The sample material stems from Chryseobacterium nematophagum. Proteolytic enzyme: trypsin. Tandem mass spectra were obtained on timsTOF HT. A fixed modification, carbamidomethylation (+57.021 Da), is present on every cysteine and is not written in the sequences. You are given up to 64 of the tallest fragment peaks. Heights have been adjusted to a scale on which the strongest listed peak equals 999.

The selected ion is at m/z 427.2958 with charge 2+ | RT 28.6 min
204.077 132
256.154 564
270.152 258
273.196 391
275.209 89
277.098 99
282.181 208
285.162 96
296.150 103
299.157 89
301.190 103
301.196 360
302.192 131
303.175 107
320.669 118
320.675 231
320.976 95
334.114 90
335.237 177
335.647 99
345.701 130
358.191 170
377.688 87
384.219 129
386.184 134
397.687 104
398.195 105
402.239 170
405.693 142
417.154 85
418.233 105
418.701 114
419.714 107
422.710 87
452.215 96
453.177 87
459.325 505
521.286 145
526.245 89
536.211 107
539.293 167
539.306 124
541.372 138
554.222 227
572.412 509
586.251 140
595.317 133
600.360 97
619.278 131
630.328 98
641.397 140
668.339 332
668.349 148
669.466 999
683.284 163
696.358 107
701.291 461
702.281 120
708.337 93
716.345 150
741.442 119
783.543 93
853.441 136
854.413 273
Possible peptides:
* ALPIALKK, 0.95
Modifications: none
Mass error: -3.1 ppm
Matched intensity: 22%
Cleavages seen: 4 of 7
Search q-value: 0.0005
Assignments:
204.077 132 none
256.154 564 none
270.152 258 none
273.196 391 none
275.209 89 y2
277.098 99 none
282.181 208 b3
285.162 96 none
296.150 103 none
299.157 89 none
301.190 103 none
301.196 360 none
302.192 131 none
303.175 107 none
320.669 118 none
320.675 231 none
320.976 95 none
334.114 90 none
335.237 177 y6^2
335.647 99 none
345.701 130 none
358.191 170 none
377.688 87 none
384.219 129 none
386.184 134 none
397.687 104 none
398.195 105 none
402.239 170 none
405.693 142 none
417.154 85 none
418.233 105 none
418.701 114 none
419.714 107 none
422.710 87 none
452.215 96 none
453.177 87 none
459.325 505 y4
521.286 145 none
526.245 89 none
536.211 107 none
539.293 167 none
539.306 124 none
541.372 138 none
554.222 227 none
572.412 509 y5
586.251 140 none
595.317 133 none
600.360 97 none
619.278 131 none
630.328 98 none
641.397 140 none
668.339 332 none
668.349 148 none
669.466 999 y6
683.284 163 none
696.358 107 none
701.291 461 none
702.281 120 none
708.337 93 none
716.345 150 none
741.442 119 none
783.543 93 none
853.441 136 none
854.413 273 none